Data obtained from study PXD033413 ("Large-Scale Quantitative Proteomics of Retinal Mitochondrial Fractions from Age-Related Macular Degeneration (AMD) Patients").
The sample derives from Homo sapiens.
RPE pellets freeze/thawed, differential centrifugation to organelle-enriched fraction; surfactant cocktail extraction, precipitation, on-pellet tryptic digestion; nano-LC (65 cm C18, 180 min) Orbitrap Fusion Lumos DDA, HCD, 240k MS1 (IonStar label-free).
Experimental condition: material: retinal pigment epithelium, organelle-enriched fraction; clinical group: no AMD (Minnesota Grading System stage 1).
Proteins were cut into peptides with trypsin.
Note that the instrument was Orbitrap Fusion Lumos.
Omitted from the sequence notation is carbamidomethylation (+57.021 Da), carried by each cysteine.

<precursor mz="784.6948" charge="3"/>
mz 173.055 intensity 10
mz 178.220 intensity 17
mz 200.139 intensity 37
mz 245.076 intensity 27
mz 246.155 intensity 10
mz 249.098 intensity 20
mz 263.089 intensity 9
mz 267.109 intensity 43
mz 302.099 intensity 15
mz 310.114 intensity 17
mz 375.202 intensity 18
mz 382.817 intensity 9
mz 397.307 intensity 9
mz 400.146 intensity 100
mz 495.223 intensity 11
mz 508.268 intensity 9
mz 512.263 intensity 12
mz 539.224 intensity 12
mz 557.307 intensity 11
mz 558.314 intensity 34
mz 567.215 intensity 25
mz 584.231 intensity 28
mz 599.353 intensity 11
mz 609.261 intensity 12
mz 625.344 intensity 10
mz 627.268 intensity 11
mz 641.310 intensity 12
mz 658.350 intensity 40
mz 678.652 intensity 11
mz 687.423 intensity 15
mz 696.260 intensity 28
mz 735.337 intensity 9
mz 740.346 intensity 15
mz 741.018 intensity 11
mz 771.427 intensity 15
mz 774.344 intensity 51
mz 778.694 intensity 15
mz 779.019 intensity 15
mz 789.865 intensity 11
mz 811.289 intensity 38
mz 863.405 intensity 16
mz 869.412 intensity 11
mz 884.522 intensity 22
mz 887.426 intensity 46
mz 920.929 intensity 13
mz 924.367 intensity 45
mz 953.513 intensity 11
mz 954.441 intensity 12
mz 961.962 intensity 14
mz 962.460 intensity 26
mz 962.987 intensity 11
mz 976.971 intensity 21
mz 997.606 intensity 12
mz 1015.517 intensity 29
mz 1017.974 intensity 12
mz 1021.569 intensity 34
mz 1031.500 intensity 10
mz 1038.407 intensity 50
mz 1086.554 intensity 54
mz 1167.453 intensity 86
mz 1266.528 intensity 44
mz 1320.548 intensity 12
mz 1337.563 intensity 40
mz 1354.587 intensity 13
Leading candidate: DGEQHEDLNEVAKLFNIHED
P(correct): 0.99
Mods: none
Monoisotopic mass: 2351.0666 Da
Precursor error: -1.7 ppm
Share of listed intensity explained: 72%
Bonds covered: 16 of 19
Species: Homo sapiens
Neutral mass: 2351.063 Da
Order not fixed by the main ion series: D1-G2, N16-I17, E19-D20
Marked peaks: b2 = 173.055, internal-AK = 200.139, y2-H2O = 245.076, internal-HE-H2O = 249.098, y2 = 263.089, internal-HE = 267.109, b3 = 302.099, internal-LFN = 375.202, y3 = 400.146, y4-H2O = 495.223, y8²⁺ = 508.268, internal-FNIH = 512.263, a5 = 539.224, b5 = 567.215, b10²⁺ = 584.231, y5-H2O = 609.261, y5 = 627.268, b6 = 696.260, y6 = 774.344, precursor-H2O³⁺ = 778.694, precursor-NH3³⁺ = 779.019, b14²⁺ = 789.865, b7 = 811.289, b15²⁺ = 863.405, y7-H2O = 869.412, y7 = 887.426, b8 = 924.367, y16²⁺ = 961.962, y16²⁺ isotope = 962.460, b17²⁺ = 976.971, y8 = 1015.517, b9 = 1038.407, y9 = 1086.554, b10 = 1167.453, b11 = 1266.528, b12-NH3 = 1320.548, b12 = 1337.563